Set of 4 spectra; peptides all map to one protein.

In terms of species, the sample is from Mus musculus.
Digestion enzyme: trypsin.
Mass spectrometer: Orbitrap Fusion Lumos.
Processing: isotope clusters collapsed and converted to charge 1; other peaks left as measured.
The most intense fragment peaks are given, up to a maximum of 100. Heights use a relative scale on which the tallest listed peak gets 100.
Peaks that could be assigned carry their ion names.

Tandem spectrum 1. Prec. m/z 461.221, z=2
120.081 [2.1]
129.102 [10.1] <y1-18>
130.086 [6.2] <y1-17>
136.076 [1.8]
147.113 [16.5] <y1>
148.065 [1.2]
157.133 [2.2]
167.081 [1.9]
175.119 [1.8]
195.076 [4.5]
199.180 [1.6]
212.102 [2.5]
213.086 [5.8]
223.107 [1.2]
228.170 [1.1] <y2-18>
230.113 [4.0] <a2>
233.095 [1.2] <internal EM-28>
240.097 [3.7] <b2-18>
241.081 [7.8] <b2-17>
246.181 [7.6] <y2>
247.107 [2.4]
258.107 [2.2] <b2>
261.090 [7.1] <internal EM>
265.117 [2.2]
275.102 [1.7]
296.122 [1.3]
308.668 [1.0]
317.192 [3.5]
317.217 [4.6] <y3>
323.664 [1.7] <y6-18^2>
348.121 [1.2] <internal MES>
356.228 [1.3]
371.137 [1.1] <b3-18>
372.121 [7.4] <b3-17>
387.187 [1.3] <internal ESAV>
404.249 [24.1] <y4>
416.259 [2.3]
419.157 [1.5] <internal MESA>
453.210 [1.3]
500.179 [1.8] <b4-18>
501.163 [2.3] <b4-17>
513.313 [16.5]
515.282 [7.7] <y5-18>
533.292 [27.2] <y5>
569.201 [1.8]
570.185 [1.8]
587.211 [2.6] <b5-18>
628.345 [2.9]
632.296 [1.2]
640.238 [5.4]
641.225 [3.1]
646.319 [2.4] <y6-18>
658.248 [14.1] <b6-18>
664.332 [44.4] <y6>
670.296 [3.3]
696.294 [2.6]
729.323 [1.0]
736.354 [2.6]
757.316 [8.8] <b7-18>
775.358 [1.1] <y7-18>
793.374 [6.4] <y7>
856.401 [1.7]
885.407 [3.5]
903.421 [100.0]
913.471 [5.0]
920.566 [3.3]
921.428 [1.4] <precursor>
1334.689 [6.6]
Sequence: QEMESAVK (0.99)

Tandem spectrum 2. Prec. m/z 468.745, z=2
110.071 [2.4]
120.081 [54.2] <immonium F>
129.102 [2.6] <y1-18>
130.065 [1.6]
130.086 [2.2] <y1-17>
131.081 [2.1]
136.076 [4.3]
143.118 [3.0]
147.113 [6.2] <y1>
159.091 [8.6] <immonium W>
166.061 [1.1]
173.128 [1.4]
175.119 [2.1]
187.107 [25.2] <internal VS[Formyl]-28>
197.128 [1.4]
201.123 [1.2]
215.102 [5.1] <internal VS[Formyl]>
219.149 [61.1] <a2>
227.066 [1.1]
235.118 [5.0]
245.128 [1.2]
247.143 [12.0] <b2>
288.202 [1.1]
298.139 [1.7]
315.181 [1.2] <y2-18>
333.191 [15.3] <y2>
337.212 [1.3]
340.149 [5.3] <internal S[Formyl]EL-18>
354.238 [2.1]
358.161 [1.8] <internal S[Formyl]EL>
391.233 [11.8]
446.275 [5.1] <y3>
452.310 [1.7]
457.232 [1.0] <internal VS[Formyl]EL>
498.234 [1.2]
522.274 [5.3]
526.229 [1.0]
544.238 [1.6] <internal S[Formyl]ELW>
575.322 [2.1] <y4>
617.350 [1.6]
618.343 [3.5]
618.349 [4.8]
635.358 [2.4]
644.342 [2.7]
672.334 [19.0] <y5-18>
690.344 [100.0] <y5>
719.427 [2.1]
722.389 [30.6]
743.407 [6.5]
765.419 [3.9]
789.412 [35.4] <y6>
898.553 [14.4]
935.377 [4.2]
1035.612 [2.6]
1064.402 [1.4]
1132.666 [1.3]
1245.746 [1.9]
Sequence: FVS[Formyl]ELWK (0.90)

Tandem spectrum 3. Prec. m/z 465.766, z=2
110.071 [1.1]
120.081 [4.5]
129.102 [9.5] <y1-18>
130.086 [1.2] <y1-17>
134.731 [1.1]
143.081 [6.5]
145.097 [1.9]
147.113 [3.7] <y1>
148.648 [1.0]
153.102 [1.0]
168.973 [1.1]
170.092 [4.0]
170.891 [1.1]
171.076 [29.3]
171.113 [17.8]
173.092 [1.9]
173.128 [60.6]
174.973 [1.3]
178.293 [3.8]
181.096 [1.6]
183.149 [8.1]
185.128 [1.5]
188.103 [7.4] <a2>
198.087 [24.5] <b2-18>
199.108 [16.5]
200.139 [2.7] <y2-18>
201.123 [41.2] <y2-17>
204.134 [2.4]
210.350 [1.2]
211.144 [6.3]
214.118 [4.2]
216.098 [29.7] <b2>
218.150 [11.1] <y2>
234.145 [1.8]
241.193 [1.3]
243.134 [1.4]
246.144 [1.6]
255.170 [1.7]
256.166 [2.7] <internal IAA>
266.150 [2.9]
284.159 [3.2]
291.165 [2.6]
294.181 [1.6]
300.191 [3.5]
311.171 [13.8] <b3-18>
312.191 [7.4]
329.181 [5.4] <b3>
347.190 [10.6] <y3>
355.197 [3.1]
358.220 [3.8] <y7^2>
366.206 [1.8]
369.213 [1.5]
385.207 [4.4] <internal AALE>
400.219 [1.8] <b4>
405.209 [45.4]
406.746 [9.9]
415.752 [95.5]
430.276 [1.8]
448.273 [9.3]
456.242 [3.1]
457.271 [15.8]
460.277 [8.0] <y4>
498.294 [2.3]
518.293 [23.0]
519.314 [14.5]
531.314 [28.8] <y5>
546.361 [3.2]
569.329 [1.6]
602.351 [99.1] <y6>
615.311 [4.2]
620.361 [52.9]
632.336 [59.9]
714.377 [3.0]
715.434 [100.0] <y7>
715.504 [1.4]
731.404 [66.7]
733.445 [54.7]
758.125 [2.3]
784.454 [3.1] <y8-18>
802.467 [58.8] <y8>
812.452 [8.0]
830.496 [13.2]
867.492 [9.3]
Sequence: [Carbamidomethyl]-ASIAALEAK (0.85)

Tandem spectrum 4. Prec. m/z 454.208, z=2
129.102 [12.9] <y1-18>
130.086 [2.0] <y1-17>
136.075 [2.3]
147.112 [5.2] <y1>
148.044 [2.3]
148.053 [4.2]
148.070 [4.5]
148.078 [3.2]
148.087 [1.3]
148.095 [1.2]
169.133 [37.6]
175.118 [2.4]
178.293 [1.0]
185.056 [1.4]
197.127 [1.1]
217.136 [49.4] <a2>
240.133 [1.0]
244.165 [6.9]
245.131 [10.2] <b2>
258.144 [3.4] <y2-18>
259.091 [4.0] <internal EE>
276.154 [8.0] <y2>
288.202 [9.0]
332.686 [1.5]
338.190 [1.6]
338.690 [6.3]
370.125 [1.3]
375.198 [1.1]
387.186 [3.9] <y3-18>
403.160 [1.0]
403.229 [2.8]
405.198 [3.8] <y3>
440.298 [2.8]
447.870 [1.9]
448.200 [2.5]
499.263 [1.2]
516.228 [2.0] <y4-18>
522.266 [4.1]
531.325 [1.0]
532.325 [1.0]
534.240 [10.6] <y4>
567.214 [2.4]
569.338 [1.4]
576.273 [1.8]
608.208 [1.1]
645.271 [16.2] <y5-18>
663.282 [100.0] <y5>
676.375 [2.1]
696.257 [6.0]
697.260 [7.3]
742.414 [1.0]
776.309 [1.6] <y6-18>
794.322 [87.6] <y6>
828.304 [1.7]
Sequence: LMEEEEK (0.99)

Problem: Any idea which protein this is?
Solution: Myosin-9 (Myh9, Q8VDD5).